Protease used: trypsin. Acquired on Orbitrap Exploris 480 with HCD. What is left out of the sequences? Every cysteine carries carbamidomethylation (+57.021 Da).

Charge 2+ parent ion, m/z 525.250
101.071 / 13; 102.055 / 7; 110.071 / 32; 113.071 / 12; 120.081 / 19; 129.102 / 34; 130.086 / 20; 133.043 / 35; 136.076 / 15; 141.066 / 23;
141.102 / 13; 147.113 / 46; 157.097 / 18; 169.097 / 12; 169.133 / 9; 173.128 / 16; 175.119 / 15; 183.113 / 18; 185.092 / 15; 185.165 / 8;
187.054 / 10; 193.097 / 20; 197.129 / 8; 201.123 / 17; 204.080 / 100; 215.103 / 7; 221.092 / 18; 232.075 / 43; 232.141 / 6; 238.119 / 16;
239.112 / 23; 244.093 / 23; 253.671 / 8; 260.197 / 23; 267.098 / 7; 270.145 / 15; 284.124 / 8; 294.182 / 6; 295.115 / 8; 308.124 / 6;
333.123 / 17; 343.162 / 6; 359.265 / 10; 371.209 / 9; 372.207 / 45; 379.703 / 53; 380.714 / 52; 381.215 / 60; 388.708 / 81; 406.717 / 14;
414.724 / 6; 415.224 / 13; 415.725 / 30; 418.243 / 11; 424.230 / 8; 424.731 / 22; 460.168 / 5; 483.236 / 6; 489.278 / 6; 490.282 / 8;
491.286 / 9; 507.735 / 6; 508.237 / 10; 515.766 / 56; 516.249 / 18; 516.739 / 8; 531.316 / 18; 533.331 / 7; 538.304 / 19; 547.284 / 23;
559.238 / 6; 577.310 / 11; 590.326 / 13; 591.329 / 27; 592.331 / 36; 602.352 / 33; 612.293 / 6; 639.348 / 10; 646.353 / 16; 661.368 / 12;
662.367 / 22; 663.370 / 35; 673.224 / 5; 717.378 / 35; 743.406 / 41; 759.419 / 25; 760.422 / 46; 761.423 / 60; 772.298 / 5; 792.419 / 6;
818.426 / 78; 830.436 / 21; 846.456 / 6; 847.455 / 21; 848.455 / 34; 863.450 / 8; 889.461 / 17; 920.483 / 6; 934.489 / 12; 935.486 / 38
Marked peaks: y1-H2O at 129.10; y1-NH3 at 130.09; a1 at 133.04; y1 at 147.11; a2 at 204.08; b2 at 232.08; internal DAG at 244.09; y2 at 260.20; b3 at 333.12; internal AGDV at 343.16; y3 at 359.27; p-H2O++ at 516.25; p-NH3++ at 516.74; y5 at 531.32; y6 at 602.35; b7-H2O at 673.22; y7 at 717.38; b8-H2O at 772.30; y8 at 818.43; y9 at 889.46
Putative peptide: CATDAGDVLK
P(correct): 99%
Could also be: nothing close
PTMs: only the fixed ones
Molecular formula: C42H72N12O17S
Matched intensity: 28%
Backbone bonds with an ion: 8 of 9
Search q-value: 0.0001
Protein's organism: Streptomyces albidoflavus
Observed mass: 1048.485 Da